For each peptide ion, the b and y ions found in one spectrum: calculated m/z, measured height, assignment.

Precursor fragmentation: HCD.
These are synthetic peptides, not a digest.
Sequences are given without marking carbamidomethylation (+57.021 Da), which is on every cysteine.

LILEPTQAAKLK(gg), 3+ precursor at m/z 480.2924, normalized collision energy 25
227.175 30 b2
261.156 5 y1
322.708 1 y5++
340.259 5 b3
374.240 5 y2
386.737 2 y6++
437.261 2 y7++
469.302 9 b4
485.788 100 y8++
502.335 6 y3
550.309 6 y9++
573.372 15 y4
606.851 13 y10++
644.409 23 y5
663.393 6 y11++
667.403 2 b6
772.468 9 y6
795.461 2 b7
873.515 4 y7
970.568 12 y8

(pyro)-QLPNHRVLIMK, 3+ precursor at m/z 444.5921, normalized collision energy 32
147.113 61 y1
225.123 9 b2
278.153 35 y2
322.176 2 b3
365.193 26 b6++
380.249 9 y6++
391.237 7 y3
414.727 45 b7++
448.779 36 y7++
471.269 99 b8++
504.321 5 y4
505.800 61 y8++
527.811 34 b9++
554.326 100 y9++
573.278 2 b5
593.332 4 b10++
603.390 5 y5
729.379 4 b6
759.491 2 y6
828.448 4 b7
896.550 4 y7
941.532 14 b8
1010.593 3 y8
1054.616 6 b9

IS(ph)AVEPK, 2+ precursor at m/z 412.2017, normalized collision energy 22
147.113 5 y1
244.166 100 y2
281.090 16 b2
352.127 2 b3
373.208 14 y3
451.195 7 b4
472.277 15 y4
543.314 37 y5
580.238 11 b5
710.312 71 y6